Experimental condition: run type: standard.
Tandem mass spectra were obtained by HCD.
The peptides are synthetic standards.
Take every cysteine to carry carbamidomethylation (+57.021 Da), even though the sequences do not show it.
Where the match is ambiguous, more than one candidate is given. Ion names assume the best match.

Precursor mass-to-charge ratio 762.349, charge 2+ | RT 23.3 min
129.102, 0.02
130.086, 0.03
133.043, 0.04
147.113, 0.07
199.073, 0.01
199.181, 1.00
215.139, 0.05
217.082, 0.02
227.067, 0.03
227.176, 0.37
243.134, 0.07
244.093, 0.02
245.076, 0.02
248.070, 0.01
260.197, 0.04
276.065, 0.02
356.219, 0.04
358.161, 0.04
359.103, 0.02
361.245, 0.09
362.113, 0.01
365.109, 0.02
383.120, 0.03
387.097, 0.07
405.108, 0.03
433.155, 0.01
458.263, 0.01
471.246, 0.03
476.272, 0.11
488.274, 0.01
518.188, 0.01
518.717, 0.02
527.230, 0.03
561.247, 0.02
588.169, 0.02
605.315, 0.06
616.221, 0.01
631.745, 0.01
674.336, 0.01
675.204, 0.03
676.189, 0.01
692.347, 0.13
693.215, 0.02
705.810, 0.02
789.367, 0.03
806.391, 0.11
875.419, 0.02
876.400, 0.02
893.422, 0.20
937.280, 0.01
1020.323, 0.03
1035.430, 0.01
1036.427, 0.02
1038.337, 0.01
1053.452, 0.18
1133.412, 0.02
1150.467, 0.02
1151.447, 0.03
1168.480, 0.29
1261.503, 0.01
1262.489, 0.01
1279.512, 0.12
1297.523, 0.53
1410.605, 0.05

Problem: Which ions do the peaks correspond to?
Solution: 129.102: y1-H2O, 130.086: y1-NH3, 133.043: immonium C(cam), 147.113: y1, 199.073: int SE-H2O, 199.181: a2, 215.139: int TI, 217.082: int SE, 227.067: int ED-H2O, 227.176: b2, 243.134: int IE, 245.076: int ED, 248.070: int CS, 260.197: y2, 276.065: int DC, 356.219: b3, 358.161: int IED, 361.245: y3, 362.113: int CSN, 387.097: int EDC-H2O, 405.108: int EDC, 433.155: int SEDT, 458.263: y4-H2O, 471.246: b4, 476.272: y4, 518.188: int IEDC, 518.717: y9-NH3(2+), 527.230: y9(2+), 605.315: y5, 674.336: y6-H2O, 692.347: y6, 705.810: y12(2+), 789.367: y7-NH3, 806.391: y7, 875.419: y8-H2O, 876.400: y8-NH3, 893.422: y8, 1036.427: y9-NH3, 1053.452: y9, 1150.467: y10-H2O, 1151.447: y10-NH3, 1168.480: y10, 1279.512: y11-H2O, 1297.523: y11, 1410.605: y12

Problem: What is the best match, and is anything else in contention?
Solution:
- IIEDCSNSEDTIK [0.99]

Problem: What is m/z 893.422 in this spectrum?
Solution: The m/z 893.422 peak is y8, meaning the last 8 residues (SNSEDTIK), charge 1+.

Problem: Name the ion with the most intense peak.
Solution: m/z 199.181 is identified as a2, representing the first 2 residues (II), charge 1+, minus CO.